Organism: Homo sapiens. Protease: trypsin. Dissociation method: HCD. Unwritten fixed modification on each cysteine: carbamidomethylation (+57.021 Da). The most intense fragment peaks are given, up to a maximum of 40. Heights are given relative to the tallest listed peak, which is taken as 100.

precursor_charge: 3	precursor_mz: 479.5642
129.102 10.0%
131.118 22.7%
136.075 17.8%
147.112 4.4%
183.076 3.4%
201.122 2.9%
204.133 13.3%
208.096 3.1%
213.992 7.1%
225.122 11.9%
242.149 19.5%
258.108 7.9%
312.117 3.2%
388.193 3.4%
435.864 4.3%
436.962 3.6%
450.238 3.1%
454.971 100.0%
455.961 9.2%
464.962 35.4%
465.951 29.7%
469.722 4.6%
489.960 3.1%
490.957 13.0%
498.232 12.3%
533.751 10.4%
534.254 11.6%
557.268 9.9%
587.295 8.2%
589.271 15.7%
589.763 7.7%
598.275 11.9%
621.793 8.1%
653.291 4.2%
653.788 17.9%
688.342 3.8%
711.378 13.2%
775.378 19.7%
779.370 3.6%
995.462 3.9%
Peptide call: LQEAGYSTHM[Oxidation]VGK (prob. 99%)
Chemical formula: C61H97N17O21S | Calculated monoisotopic mass: 1435.6766 Da | Precursor error: -4.0 ppm | Intensity explained: 47% | Protein match: Arylsulfatase I (ARSI, Q5FYB1) | Protein positions: 135-147 | Species: Homo sapiens | Neutral mass: 1435.671 Da | Order taken from the database: L1-Q2, M10-V11
Peak identities: y(1)-H2O+ = 129.10 | imm. Y = 136.08 | y(1)+ = 147.11 | y(2)+ = 204.13 | b(2)-NH3+ = 225.12 | b(2)+ = 242.15 | internal EAG = 258.11 | y(7)++ = 388.19 | y(4)+ = 450.24 | y(8)++ = 469.72 | y(9)++ = 498.23 | y(10)++ = 533.75 | y(10)++ isotope = 534.25 | y(5)+ = 587.30 | y(11)-H2O++ = 589.27 | y(11)-NH3++ = 589.76 | y(11)++ = 598.28 | y(12)-H2O++ = 653.29 | y(12)-NH3++ = 653.79 | y(6)+ = 688.34 | y(7)-CH4SO+ = 711.38 | y(7)+ = 775.38 | y(9)+ = 995.46